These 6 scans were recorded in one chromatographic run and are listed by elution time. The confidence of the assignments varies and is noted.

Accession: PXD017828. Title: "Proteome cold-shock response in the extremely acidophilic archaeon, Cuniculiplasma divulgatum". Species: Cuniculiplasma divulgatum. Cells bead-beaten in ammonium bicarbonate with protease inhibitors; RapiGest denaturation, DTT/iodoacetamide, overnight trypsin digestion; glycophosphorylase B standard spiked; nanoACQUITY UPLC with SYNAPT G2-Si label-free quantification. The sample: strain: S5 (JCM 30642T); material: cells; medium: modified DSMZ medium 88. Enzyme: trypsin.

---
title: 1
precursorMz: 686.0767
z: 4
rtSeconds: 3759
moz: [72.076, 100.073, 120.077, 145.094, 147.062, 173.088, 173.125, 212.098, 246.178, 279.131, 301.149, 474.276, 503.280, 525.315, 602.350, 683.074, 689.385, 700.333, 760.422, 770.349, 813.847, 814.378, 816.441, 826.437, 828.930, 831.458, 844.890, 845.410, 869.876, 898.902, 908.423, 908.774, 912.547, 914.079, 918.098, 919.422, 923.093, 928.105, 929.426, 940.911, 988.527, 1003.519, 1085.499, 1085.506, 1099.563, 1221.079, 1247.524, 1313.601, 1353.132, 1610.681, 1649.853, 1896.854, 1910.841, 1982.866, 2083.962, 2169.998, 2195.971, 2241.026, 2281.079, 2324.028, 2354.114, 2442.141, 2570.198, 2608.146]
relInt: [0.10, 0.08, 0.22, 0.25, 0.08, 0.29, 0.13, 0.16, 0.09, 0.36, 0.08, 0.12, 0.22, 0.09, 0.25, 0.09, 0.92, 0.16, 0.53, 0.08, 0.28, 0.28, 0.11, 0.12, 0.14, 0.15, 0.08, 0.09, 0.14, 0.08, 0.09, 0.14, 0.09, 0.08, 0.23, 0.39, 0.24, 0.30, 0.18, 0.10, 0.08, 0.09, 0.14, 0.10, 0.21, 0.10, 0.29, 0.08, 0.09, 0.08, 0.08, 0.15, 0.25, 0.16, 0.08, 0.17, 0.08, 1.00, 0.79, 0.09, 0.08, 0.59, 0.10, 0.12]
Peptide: ATGASIASSVDELSPSDLGNAASVEQVK plus a calcium ion in place of two protons (+37.947 Da), site not determined
Probability correct: 40%
What each peak is: 246.178: y2, 503.280: y4, 602.350: y5, 689.385: y6, 760.422: y7, 831.458: y8, 770.349: y15^2, 1896.854: y18, 2169.998: y21, 1085.499: y21^2, 2241.026: y22, 2354.114: y23, 1221.079: y24^2, 301.149: b4, 1910.841: b20

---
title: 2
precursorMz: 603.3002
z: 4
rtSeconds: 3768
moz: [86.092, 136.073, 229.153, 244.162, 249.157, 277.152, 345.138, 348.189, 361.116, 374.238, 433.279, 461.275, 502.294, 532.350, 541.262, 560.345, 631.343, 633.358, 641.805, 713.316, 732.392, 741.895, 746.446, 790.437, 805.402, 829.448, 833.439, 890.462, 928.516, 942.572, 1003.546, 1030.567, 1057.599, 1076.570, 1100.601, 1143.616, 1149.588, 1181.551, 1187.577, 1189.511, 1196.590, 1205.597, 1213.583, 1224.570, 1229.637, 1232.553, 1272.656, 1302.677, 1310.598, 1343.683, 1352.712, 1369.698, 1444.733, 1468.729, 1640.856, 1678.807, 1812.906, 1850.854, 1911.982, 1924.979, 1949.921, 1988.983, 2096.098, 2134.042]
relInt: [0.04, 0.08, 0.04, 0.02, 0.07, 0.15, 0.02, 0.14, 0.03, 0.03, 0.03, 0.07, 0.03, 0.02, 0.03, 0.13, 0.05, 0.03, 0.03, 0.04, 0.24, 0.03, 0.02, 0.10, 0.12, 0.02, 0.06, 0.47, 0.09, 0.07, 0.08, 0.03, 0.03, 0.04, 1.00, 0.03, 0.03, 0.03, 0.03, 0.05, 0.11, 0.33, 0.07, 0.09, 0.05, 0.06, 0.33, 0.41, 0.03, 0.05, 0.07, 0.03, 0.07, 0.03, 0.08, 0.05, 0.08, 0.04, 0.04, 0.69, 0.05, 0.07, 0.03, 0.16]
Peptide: unknown

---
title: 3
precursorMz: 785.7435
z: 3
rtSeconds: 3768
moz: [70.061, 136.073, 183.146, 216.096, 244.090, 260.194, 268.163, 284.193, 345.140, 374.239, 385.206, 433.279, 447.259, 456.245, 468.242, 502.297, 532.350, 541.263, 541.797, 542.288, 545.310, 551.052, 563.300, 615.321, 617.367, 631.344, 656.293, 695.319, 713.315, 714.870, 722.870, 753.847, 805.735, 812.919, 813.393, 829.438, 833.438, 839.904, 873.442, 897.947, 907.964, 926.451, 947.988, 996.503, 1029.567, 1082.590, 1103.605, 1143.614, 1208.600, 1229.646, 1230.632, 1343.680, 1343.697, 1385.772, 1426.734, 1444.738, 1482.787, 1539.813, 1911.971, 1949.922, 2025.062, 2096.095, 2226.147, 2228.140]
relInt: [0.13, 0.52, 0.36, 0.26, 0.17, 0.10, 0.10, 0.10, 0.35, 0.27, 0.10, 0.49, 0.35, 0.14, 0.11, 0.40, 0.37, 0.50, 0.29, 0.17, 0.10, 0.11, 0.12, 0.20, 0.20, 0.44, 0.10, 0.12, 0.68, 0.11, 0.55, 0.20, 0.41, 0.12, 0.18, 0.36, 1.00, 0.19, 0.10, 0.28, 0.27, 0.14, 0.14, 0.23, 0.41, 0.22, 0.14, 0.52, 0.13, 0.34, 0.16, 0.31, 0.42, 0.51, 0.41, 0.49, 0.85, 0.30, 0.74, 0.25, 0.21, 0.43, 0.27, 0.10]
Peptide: not identified

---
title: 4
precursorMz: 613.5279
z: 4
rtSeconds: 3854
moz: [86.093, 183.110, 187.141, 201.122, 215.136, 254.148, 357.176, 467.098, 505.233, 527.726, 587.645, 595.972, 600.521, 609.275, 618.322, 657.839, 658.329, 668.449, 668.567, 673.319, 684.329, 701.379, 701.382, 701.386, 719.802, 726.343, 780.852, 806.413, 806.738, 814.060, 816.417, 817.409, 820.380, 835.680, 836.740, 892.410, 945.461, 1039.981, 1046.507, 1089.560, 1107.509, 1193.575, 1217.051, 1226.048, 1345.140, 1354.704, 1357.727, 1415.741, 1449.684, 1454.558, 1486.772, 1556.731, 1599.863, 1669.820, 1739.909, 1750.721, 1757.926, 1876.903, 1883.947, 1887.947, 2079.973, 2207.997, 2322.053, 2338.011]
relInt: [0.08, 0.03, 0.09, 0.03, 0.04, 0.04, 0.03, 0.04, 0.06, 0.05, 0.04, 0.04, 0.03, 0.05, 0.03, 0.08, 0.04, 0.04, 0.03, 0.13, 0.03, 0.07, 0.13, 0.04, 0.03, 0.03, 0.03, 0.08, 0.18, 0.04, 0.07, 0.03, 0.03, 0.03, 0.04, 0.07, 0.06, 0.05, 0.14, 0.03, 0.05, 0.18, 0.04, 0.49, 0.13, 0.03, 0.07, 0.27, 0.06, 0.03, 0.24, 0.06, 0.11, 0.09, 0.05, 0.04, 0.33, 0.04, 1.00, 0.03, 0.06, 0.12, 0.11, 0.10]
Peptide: no reliable match

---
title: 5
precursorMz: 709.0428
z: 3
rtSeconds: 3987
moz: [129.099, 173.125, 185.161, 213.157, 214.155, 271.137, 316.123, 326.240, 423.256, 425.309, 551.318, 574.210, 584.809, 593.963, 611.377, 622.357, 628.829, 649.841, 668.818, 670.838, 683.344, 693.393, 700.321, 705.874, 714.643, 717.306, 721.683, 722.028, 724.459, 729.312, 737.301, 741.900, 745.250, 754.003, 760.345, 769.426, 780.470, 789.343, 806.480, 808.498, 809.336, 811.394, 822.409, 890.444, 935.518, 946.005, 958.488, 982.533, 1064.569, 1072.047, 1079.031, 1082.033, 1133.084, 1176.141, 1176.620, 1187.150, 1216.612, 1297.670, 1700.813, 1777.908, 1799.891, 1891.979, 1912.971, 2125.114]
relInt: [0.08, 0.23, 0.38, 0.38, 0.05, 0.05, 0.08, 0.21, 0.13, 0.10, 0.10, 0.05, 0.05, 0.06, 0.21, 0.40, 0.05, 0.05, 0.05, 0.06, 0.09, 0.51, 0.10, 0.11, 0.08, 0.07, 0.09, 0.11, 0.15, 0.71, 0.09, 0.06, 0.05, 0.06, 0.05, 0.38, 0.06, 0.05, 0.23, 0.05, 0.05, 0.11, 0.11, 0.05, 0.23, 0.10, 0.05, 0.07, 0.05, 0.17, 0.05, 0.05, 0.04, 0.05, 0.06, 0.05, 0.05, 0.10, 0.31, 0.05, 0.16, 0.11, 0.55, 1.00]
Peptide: IVLVGEIGGSNEELAAQYIK + a sodium ion in place of a proton (+21.982 Da) (site open)
Probability correct: 90%
What each peak is: 423.256: y3, 551.318: y4, 622.357: y5, 693.393: y6, 806.480: y7, 935.518: y8, 822.409: y15^2, 1700.813: y16, 1799.891: y17, 1912.971: y18, 213.157: b2, 326.240: b3, 425.309: b4, 611.377: b6, 724.459: b7, 2125.114: precursor, 316.123: GGSN internal

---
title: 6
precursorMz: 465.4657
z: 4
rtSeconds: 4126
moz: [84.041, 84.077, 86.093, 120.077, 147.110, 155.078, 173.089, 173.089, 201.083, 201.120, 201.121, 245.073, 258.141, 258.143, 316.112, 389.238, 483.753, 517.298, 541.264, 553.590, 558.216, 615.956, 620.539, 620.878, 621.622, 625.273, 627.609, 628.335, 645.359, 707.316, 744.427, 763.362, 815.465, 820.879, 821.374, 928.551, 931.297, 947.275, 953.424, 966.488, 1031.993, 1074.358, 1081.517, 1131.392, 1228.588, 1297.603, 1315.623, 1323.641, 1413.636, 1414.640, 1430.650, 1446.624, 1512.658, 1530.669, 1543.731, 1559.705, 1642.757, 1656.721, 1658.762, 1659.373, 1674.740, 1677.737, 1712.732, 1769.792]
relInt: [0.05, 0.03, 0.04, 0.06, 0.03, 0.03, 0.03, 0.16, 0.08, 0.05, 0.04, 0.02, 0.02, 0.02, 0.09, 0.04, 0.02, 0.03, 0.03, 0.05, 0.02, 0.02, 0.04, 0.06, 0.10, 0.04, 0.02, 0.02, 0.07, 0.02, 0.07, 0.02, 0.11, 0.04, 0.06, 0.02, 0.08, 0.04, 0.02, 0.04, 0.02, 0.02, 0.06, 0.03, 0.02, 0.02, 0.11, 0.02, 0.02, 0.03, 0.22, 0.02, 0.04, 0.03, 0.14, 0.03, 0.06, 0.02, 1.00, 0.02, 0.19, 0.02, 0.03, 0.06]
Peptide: AEDLDSFDIAVQQLEK plus a potassium ion in place of a proton (+37.956 Da), site not determined
Probability correct: 90%
What each peak is: 389.238: y3, 517.298: y4, 645.359: y5, 744.427: y6, 815.465: y7, 928.551: y8, 1081.517: y9, 541.264: y9^2, 1228.588: y10, 1315.623: y11, 1430.650: y12, 1543.731: y13, 1658.762: y14, 201.083: b2, 316.112: b3, 931.297: b8, 1712.732: b15, 258.143: y2-18, 628.335: y5-17, 1297.603: y11-18, 1413.636: y12-17, 707.316: y12-17^2, 763.362: y13-18^2, 820.879: y14-18^2, 821.374: y14-17^2, 1769.792: y15-18, 173.089: a2, 245.073: ED internal